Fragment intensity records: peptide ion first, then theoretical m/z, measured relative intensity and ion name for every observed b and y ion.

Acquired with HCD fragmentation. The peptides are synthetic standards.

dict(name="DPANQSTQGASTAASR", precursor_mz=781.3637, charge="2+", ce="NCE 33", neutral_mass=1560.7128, masses=np.array([175.119, 213.087, 262.151, 284.124, 398.167, 526.226, 592.305, 720.363, 848.422, 949.470, 1036.502, 1164.560, 1278.603]), heights=np.array([21, 34, 21, 28, 49, 25, 35, 62, 34, 45, 100, 53, 42]), label=["y1", "b2", "y2", "b3", "b4", "b5", "y6", "y8", "y9", "y10", "y11", "y12", "y13"])

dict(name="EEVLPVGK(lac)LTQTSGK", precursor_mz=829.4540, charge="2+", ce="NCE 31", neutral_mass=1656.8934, masses=np.array([147.113, 204.134, 259.092, 291.166, 358.161, 392.214, 471.245, 520.273, 568.298, 594.335, 621.320, 650.877, 667.366, 734.404, 756.401, 924.504, 934.520, 991.542, 1090.610, 1187.663, 1300.747]), heights=np.array([21, 3, 66, 6, 62, 2, 10, 6, 3, 18, 17, 13, 4, 13, 3, 5, 2, 30, 16, 100, 14]), label=["y1", "y2", "b2", "y3", "b3", "y4", "b4", "y5", "b5", "y11++", "y6", "y12++", "b6", "y7", "b14++", "b8", "y8", "y9", "y10", "y11", "y12"])

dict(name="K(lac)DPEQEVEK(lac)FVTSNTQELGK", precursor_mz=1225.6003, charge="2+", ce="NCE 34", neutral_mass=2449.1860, masses=np.array([147.113, 204.134, 316.150, 317.218, 446.261, 542.246, 574.320, 670.304, 799.347, 876.442, 977.490, 1076.558, 1223.627]), heights=np.array([21, 57, 54, 36, 20, 17, 18, 20, 42, 23, 100, 24, 39]), label=["y1", "y2", "b2", "y3", "y4", "b4", "y5", "b5", "b6", "y8", "y9", "y10", "y11"])

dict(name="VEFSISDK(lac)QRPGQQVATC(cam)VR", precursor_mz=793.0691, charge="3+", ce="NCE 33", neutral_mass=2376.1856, masses=np.array([175.119, 217.613, 229.118, 274.187, 376.187, 434.218, 463.219, 576.303, 606.303, 631.822, 663.335, 700.365, 800.423, 833.430, 886.452, 1018.510, 1262.638, 1399.722]), heights=np.array([18, 1, 100, 3, 15, 3, 9, 1, 1, 1, 3, 4, 2, 2, 2, 2, 3, 4]), label=["y1", "y3++", "b2", "y2", "b3", "y3", "b4", "b5", "y5", "b10++", "b6", "y12++", "y13++", "y7", "b15++", "y9", "b10", "y12"])

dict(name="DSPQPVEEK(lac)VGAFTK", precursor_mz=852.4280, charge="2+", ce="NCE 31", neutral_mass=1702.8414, masses=np.array([147.113, 203.066, 248.160, 300.119, 395.229, 428.178, 466.266, 523.287, 622.356, 624.299, 638.843, 702.872, 751.398, 753.341, 822.472, 951.515, 1080.557, 1082.500, 1179.626, 1276.678, 1309.627, 1404.737]), heights=np.array([25, 4, 6, 4, 11, 13, 10, 35, 12, 3, 22, 2, 19, 4, 8, 16, 27, 1, 5, 100, 1, 3]), label=["y1", "b2", "y2", "b3", "y3", "b4", "y4", "y5", "y6", "b6", "y11++", "y12++", "y13++", "b7", "y7", "y8", "y9", "b9", "y10", "y11", "b12", "y12"])

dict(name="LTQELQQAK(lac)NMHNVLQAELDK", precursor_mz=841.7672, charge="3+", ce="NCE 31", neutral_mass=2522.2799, masses=np.array([147.113, 215.139, 262.140, 288.155, 343.198, 375.224, 408.727, 458.261, 472.240, 504.266, 575.304, 585.324, 703.362, 706.354, 806.412, 816.446, 841.441, 841.930, 854.428, 905.959, 915.515, 969.989, 1010.518, 1026.531, 1029.557, 1091.052, 1155.081, 1166.616, 1189.094, 1297.657, 1411.700]), heights=np.array([18, 11, 5, 100, 6, 6, 3, 1, 17, 4, 7, 5, 11, 3, 12, 5, 10, 40, 4, 2, 1, 4, 1, 26, 5, 13, 3, 4, 1, 1, 7]), label=["y1", "b2", "y2", "y5++", "b3", "y3", "y7++", "y8++", "b4", "y4", "y5", "b5", "y6", "y12++", "y13++", "y7", "b7", "y14++", "b14++", "y15++", "y8", "y16++", "b17++", "y17++", "y9", "y18++", "y19++", "y10", "b20++", "y11", "y12"])

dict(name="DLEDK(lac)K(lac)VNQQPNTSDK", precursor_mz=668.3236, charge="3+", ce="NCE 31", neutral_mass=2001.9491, masses=np.array([147.113, 229.118, 262.140, 331.161, 349.172, 358.161, 437.214, 450.219, 459.220, 473.188, 486.748, 543.769, 564.262, 607.799, 661.315, 665.833, 671.828, 673.304, 777.376, 789.374, 823.405, 873.420, 917.432, 972.488, 1031.475, 1086.531, 1130.544, 1214.590, 1330.660, 1342.649]), heights=np.array([17, 36, 7, 18, 11, 11, 4, 12, 3, 2, 1, 1, 7, 2, 100, 4, 1, 18, 1, 7, 6, 9, 4, 5, 13, 1, 8, 3, 1, 1]), label=["y1", "b2", "y2", "y6++", "y3", "b3", "b6++", "y4", "y8++", "b4", "b7++", "b8++", "y5", "b9++", "y6", "y11++", "b10++", "b5", "b12++", "y7", "y13++", "b6", "y8", "b7", "y9", "b8", "y10", "b9", "y11", "b10"])

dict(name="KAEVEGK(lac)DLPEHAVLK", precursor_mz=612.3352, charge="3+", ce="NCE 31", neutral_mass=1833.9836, masses=np.array([147.113, 200.139, 260.197, 284.184, 329.182, 359.265, 397.232, 407.719, 428.250, 430.302, 453.774, 465.232, 511.287, 521.774, 557.293, 567.361, 570.301, 611.346, 614.314, 634.822, 639.856, 696.404, 703.352, 738.870, 753.912, 788.404, 793.457, 814.430, 818.433, 844.946, 853.952, 906.541, 929.457, 1021.568, 1042.542, 1221.684, 1268.637, 1278.705, 1407.748]), heights=np.array([53, 14, 24, 6, 12, 5, 87, 5, 20, 7, 8, 15, 3, 1, 21, 18, 3, 5, 14, 1, 5, 18, 9, 12, 9, 19, 100, 6, 4, 1, 19, 12, 73, 18, 13, 1, 5, 6, 2]), label=["y1", "b2", "y2", "y5++", "b3", "y3", "y7++", "b7++", "b4", "y4", "y8++", "b8++", "y9++", "b9++", "b5", "y5", "b10++", "y10++", "b6", "b11++", "y11++", "y6", "b12++", "b13++", "y13++", "b14++", "y7", "b7", "y14++", "b15++", "y15++", "y8", "b8", "y9", "b9", "y10", "b11", "y11", "y12"])

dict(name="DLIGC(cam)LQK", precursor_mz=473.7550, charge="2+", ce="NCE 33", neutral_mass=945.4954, masses=np.array([147.113, 229.118, 274.647, 275.171, 342.202, 359.699, 388.255, 548.286, 605.308, 718.392]), heights=np.array([13, 42, 1, 15, 2, 3, 13, 12, 100, 70]), label=["y1", "b2", "y4++", "y2", "b3", "y6++", "y3", "y4", "y5", "y6"])

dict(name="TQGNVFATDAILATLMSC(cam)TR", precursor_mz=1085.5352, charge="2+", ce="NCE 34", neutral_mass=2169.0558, masses=np.array([175.119, 230.114, 276.167, 287.135, 401.178, 436.197, 500.246, 523.229, 647.315, 654.270, 718.352, 767.354, 868.402, 939.439, 942.471, 1052.523, 1165.607, 1236.644, 1351.671, 1452.719, 1523.756, 1670.824, 1769.892, 1883.935, 1940.957]), heights=np.array([23, 48, 8, 16, 33, 8, 24, 23, 5, 26, 2, 24, 44, 60, 2, 90, 42, 83, 55, 79, 92, 100, 13, 3, 9]), label=["y1", "b2", "y2", "b3", "b4", "y3", "b5", "y4", "b6", "y5", "b7", "y6", "y7", "y8", "y17++", "y9", "y10", "y11", "y12", "y13", "y14", "y15", "y16", "y17", "y18"])

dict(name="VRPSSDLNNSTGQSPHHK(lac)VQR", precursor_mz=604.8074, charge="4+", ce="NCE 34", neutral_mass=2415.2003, masses=np.array([175.119, 256.177, 370.214, 402.246, 438.744, 487.270, 492.249, 602.362, 623.326, 642.321, 673.850, 717.366, 739.421, 755.405, 774.387, 869.448, 973.533]), heights=np.array([27, 27, 11, 16, 11, 21, 10, 13, 61, 100, 62, 27, 29, 33, 21, 30, 25]), label=["y1", "b2", "y5++", "y3", "y6++", "y7++", "b9++", "y4", "y10++", "b6", "y11++", "y12++", "y5", "b7", "y13++", "b8", "y7"])

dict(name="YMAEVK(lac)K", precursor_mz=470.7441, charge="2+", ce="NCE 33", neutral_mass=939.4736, masses=np.array([147.113, 295.111, 347.229, 366.148, 446.297, 575.340, 646.377, 777.417]), heights=np.array([22, 16, 77, 3, 35, 19, 100, 32]), label=["y1", "b2", "y2", "b3", "y3", "y4", "y5", "y6"])

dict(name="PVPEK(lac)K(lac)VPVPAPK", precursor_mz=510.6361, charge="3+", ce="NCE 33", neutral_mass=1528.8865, masses=np.array([147.113, 197.128, 244.166, 315.203, 412.255, 510.292, 511.324]), heights=np.array([47, 48, 27, 21, 20, 80, 100]), label=["y1", "b2", "y2", "y3", "y4", "b8++", "y5"])

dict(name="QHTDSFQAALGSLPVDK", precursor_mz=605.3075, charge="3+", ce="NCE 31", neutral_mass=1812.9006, masses=np.array([147.113, 262.140, 266.125, 285.119, 358.654, 361.208, 367.172, 422.683, 458.201, 458.261, 482.199, 493.720, 569.231, 571.345, 578.773, 658.377, 678.831, 715.398, 716.300, 828.483, 843.428, 844.358, 899.520, 915.396, 970.557, 986.433, 1156.538]), heights=np.array([20, 19, 7, 2, 7, 1, 15, 36, 31, 54, 1, 6, 13, 12, 4, 8, 2, 100, 23, 45, 5, 17, 23, 15, 8, 17, 1]), label=["y1", "y2", "b2", "b5++", "b6++", "y3", "b3", "b7++", "b8++", "y4", "b4", "b9++", "b5", "y5", "b11++", "y6", "b13++", "y7", "b6", "y8", "y16++", "b7", "y9", "b8", "y10", "b9", "b11"])